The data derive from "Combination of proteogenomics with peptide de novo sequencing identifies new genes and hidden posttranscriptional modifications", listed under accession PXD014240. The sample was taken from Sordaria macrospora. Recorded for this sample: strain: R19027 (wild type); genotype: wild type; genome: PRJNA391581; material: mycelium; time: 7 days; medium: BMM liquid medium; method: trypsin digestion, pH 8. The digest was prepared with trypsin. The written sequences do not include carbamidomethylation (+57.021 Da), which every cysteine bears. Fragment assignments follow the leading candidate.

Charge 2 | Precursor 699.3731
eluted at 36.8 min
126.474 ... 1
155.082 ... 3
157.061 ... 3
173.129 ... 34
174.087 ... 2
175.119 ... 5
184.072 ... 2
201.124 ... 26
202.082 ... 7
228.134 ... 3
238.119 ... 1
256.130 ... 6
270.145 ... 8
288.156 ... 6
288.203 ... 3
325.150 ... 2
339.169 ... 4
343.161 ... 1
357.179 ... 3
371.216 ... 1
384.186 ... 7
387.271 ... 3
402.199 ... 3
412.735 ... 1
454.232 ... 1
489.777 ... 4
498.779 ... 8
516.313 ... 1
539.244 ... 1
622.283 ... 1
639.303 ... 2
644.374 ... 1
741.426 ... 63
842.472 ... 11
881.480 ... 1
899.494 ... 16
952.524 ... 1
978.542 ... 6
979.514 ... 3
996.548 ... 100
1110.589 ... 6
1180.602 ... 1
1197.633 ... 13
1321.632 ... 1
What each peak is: y1 = 175.119, y2 = 288.203, y3 = 387.271, y4 = 516.313, y5 = 644.374, y6 = 741.426, y6++ = 371.216, y7 = 842.472, y8 = 899.494, y9 = 996.548, y9++ = 498.779, y10 = 1110.589, y11 = 1197.633, b2 = 201.124, b3 = 288.156, b4 = 402.199, y7-H2O++ = 412.735, y8-H2O = 881.480, y9-H2O = 978.542, y9-NH3 = 979.514, y9-H2O++ = 489.777, y11-NH3 = 1180.602, b3-H2O = 270.145, b4-H2O = 384.186, b6-NH3 = 539.244, b7-H2O = 639.303, a2 = 173.129, internal-PG = 155.082, internal-SN-CO = 174.087, internal-SN-H2O = 184.072, internal-SN = 202.082, internal-PGT-H2O = 238.119, internal-PGT = 256.130, internal-QEV-H2O = 339.169, internal-QEV = 357.179, internal-PQEV = 454.232
First choice: SLSNPGTPQEVLR
Conf.: almost certain, 99%
Chemical formula: C59H100N18O21
Error: +0.4 ppm
Share of listed intensity explained: 96%
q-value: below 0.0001
Precursor neutral mass: 1396.732 Da